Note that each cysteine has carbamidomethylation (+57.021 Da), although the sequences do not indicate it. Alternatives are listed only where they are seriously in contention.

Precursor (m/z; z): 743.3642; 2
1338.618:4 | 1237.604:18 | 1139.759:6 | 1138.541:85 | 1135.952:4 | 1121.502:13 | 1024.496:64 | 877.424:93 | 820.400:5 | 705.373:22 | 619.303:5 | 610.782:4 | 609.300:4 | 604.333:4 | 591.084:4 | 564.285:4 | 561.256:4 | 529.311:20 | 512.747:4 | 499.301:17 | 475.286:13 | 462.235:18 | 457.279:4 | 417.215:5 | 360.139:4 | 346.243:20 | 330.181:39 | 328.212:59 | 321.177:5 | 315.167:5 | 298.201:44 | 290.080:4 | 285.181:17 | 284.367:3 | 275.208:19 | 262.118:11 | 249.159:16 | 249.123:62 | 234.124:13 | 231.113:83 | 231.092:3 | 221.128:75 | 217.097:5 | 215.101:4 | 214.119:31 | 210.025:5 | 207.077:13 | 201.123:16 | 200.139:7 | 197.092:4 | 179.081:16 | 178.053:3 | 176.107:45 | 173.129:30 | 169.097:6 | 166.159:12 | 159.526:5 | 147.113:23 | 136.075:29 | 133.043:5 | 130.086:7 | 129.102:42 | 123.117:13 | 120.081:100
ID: FTVNFGDTEEAKK [0.99]
Chemical formula: C66H100N16O23
Error: -0.6 ppm
Backbone bonds with an ion: 11 of 12
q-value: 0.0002
Source protein: Alpha-1-antitrypsin (SERPINA1, P01009)
Precursor neutral mass: 1484.714 Da
Explained peaks:
120.081 immonium F
877.424 y8
1138.541 y10
231.113 b2-H2O
221.128 a2
1024.496 y9
249.123 b2
129.102 y1-H2O
330.181 b3-H2O
214.119 internal-VN
173.129 internal-TV-CO
147.113 y1
705.373 y6
346.243 y3
275.208 y2
1237.604 y11
462.235 b4
201.123 internal-TV
234.124 internal-NF-CO
1121.502 y10-NH3
475.286 y4
262.118 internal-NF
130.086 y1-NH3
200.139 internal-AK
820.400 y7
619.303 y11^2
315.167 internal-TVN
457.279 y4-H2O
604.333 y5
609.300 b5
512.747 y9^2
561.256 y10-NH3^2
360.139 internal-TEE

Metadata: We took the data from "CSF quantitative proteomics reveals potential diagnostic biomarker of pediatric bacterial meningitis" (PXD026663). The biological material was derived from Homo sapiens. Protein digestion was performed with trypsin. The peptides were measured on Q Exactive. The software merged each recognised isotope cluster into one peak at charge 1.